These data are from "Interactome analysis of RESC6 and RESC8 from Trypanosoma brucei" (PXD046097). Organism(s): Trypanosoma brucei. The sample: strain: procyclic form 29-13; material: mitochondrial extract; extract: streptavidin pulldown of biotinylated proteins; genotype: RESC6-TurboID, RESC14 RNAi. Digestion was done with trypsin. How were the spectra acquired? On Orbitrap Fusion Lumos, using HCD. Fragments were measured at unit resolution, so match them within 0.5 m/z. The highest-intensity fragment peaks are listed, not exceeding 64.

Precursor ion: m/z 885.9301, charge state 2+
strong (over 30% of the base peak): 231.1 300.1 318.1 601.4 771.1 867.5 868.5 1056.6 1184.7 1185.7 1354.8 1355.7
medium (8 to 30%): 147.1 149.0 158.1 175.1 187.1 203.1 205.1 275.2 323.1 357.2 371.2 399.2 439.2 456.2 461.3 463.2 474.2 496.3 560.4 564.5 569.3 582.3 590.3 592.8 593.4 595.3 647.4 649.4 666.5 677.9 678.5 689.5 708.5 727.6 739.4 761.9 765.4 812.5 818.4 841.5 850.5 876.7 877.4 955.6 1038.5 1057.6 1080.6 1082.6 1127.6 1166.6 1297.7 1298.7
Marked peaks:
y1 147.1
a2 203.1
b2 231.1
y3 275.2
b3-H2O 300.1
b3 318.1
b4-H2O 399.2
b5-H2O 456.2
y5 461.3
b5 474.2
y11++ 564.5
b6-H2O 569.3
y6 590.3
y12++ 592.8
y13++ 649.4
y14++ 677.9
y7 689.5
y15++ 727.6
y16++ 771.1
y8 818.4
y9 955.6
y10-H2O 1038.5
y10 1056.6
y10 isotope 1057.6
b11 1082.6
y11 1127.6
y12-H2O 1166.6
y12 1184.7
y12 isotope 1185.7
y13 1297.7
y13 isotope 1298.7
y14 1354.8
y14 isotope 1355.7
What it could be: {"TESVGIGATHEVEGEGAK": "99%"}
PTMs: none
Theoretical neutral mass: 1769.8432 Da
Mass error: +1.4 ppm
Intensity explained: 67%
Bonds covered: 14 of 17
Source protein: Uncharacterized protein (25N14.160, Q586K1)
Residues: 992-1009